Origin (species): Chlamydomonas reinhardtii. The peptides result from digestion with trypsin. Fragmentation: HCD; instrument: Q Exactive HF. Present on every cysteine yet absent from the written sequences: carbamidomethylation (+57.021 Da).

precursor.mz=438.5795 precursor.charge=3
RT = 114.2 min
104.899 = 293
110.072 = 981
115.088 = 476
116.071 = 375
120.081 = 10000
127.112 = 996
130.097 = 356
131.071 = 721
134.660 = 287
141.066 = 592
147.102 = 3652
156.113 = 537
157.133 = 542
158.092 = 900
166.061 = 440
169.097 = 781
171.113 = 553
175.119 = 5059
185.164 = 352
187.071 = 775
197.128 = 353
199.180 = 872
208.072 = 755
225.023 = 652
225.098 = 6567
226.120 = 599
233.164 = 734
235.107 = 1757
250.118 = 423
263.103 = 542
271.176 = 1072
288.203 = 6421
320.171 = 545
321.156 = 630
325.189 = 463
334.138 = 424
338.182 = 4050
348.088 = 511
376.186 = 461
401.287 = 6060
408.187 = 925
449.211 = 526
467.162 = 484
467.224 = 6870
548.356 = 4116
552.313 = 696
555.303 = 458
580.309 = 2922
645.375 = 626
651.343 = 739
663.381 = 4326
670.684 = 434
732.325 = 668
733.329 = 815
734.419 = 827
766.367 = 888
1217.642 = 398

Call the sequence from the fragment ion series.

The precursor's neutral mass is 1312.717 Da, given m/z 438.5795 and charge 3+.

y series, C-terminal end first, starting from the mass of water plus a proton (19.018):
y1 175.119: +156.101 = R
y2 288.203: +113.084 = L/I
y3 401.287: +113.084 = L/I
y4 548.356: +147.069 = F
y5 663.381: +115.025 = D
y6 734.419: +71.038 = A
Subtract the last y ion from the whole peptide (MH+): 579.30 = a gap (residues unknown)

b ions read from the N-terminal end; the starting point is a proton (1.007):
b2 225.098: +224.091 = maybe H + S; order not shown
b3 338.182: +113.084 = L/I
b4 467.224: +129.042 = E
b5 580.309: +113.085 = L/I
b6 651.343: +71.034 = A
b7 766.367: +115.024 = D

From these steps alone: <gap 224.091>LELADFLLR. L = Leu or Ile.

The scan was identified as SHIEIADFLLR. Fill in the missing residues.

224.091 = SH (calculated 224.091)
Peptide mass: 1312.714 Da (calculated).

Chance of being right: 99%
Matched peaks:
ion	m/z
immonium H	110.072
immonium F	120.081
y1-NH3+	158.092
y1+	175.119
int. AD	187.071
b2+	225.098
int. DF-CO	235.107
int. DF	263.103
y2-NH3+	271.176
y2+	288.203
b3-H2O+	320.171
int. ADF	334.138
b3+	338.182
int. DFL	376.186
y3+	401.287
b4-H2O+	449.211
b4+	467.224
y4+	548.356
a5+	552.313
b5+	580.309
y5-H2O+	645.375
b6+	651.343
y5+	663.381
y6+	734.419
b7+	766.367